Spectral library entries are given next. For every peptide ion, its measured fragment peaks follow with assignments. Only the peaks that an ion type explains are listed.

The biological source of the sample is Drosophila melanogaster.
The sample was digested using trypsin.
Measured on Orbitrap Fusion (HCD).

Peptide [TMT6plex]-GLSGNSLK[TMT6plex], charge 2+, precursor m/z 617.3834
230.170(100) <cleaved tag>
259.103(2) <int(SGN)>
259.196(9) <a1>
287.191(38) <b1>
372.280(27) <a2>
376.275(57) <y1>
400.275(28) <b2>
459.313(6) <a3>
487.307(19) <b3>
489.359(16) <y2>
544.329(12) <b4>
576.391(19) <y3>
608.376(10) <precursor-H2O++>
608.868(14) <precursor-NH3++>
630.376(10) <a5>
658.372(29) <b5>
673.407(5) <y4-NH3>
690.434(10) <y4>
717.408(18) <a6>
727.393(7) <b6-H2O>
745.403(39) <b6>
747.455(19) <y5>
830.492(16) <a7>
834.487(39) <y6>
840.476(4) <b7-H2O>
858.487(25) <b7>
947.572(12) <y7>
Est. probability: 0.99